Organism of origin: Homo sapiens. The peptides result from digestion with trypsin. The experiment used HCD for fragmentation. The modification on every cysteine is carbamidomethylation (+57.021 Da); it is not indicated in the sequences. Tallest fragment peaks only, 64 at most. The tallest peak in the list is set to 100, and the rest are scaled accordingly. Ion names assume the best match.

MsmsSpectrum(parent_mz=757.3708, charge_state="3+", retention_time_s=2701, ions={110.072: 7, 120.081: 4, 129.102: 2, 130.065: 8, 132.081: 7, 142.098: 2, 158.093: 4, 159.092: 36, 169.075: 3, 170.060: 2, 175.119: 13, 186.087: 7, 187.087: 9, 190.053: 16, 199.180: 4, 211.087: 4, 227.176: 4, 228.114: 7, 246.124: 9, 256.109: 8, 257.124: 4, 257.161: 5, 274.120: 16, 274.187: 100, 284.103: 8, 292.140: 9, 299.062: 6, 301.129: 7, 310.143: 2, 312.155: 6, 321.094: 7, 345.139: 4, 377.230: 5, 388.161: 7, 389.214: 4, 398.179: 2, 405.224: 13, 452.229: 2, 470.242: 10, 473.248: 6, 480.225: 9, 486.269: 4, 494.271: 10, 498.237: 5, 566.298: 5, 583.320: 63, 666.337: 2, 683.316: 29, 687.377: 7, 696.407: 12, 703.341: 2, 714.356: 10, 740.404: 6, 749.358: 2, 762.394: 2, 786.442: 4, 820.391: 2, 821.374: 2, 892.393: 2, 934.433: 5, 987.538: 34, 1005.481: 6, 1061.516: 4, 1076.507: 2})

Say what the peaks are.
175.119 -> y1, 274.187 -> y2, 389.214 -> y3, 486.269 -> y4, 583.320 -> y5, 696.407 -> y6, 987.538 -> y9, 494.271 -> y9²⁺, 666.337 -> y12²⁺, 312.155 -> b3, 498.237 -> b4, 683.316 -> b6, 158.093 -> y1-NH3, 257.161 -> y2-NH3, 566.298 -> y5-NH3, 480.225 -> b4-H2O, 470.242 -> a4, 186.087 -> int. NA, 246.124 -> int. SW-CO, 256.109 -> int. SW-H2O, 257.124 -> int. NAA, 274.120 -> int. SW, 292.140 -> int. PGH, 301.129 -> int. WN, 310.143 -> int. PPD, 345.139 -> int. TQD, 388.161 -> int. SWN, 405.224 -> int. PGHL, 110.072 -> imm(H), 159.092 -> imm(W)

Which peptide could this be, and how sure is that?
[Gln->pyro-Glu]-QLSWNAANATQDPGHLPPDVR (prob. 99%)

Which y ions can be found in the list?
y1, y2, y3, y4, y5, y6, y9 and y12.

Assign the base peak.
The peak at m/z 274.187 is y2: the last 2 residues (VR), charge 1+.